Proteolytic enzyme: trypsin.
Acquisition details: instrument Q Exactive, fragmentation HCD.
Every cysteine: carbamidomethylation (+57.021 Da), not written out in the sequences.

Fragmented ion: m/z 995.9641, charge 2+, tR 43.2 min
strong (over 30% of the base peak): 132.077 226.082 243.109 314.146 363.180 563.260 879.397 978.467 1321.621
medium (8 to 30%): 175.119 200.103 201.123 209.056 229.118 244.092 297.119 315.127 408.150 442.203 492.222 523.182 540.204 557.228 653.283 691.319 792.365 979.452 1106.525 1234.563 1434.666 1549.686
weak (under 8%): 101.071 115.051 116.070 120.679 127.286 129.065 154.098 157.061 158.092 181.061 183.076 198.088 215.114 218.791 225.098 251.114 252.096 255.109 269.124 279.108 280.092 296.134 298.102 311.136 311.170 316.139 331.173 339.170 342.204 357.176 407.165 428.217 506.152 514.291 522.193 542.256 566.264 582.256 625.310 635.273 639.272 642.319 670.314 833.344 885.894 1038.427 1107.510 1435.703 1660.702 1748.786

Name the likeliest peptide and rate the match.
NQAQDLSQQVSTQAEGMR
Reliability: secure

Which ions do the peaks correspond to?
Imm-Q: 101.071
y1-NH3+: 158.092
y1+: 175.119
int(QA): 200.103
int(LS): 201.123
a2+: 215.114
b2-H2O+: 225.098
b2-NH3+: 226.082
int(DL): 229.118
b2+: 243.109
int(QD): 244.092
b3-H2O+: 296.134
b3-NH3+: 297.119
b3+: 314.146
int(AQD): 315.127
int(QDL): 357.176
y3+: 363.180
int(AQDL): 428.217
b4+: 442.203
y4+: 492.222
b5-NH3+: 540.204
b5+: 557.228
y5+: 563.260
a6+: 642.319
b6-NH3+: 653.283
b6+: 670.314
y6+: 691.319
y7+: 792.365
y8+: 879.397
y9+: 978.467
y10+: 1106.525
y12+: 1321.621

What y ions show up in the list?
y1, y3, y4, y5, y6, y7, y8, y9, y10 and y12.